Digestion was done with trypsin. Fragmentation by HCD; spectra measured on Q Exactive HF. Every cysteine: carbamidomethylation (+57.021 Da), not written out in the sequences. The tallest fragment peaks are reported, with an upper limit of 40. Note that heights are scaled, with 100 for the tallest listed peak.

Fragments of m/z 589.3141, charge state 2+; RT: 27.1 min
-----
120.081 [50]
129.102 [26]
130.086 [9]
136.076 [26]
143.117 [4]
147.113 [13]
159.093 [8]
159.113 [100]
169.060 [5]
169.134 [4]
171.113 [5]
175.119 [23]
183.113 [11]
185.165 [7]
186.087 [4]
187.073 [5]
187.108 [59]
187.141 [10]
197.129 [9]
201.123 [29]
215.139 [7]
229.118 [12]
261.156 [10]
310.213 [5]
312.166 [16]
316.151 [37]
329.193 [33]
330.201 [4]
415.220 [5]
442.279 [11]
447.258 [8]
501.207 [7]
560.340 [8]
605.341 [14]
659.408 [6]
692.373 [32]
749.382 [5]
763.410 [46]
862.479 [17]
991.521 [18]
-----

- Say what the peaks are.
  175.119 y1 +R; 329.193 y3 +PG; 442.279 y4 +I; 605.341 y5 +Y; 692.373 y6 +S; 763.410 y7 +A; 862.479 y8 +V; 991.521 y9 +E; 187.108 b2 +SV; 316.151 b3 +E; 415.220 b4 +V; 312.166 y3-NH3; 159.113 a2; 143.117 int. VA-CO; 171.113 int. VA; 201.123 int. VE-CO; 229.118 int. VE; 136.076 Imm-Y

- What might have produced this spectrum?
  SVEVASYIPGR (99%)

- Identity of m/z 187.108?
  m/z 187.108 is assigned as b2, that is, the first 2 residues (SV), charge 1+.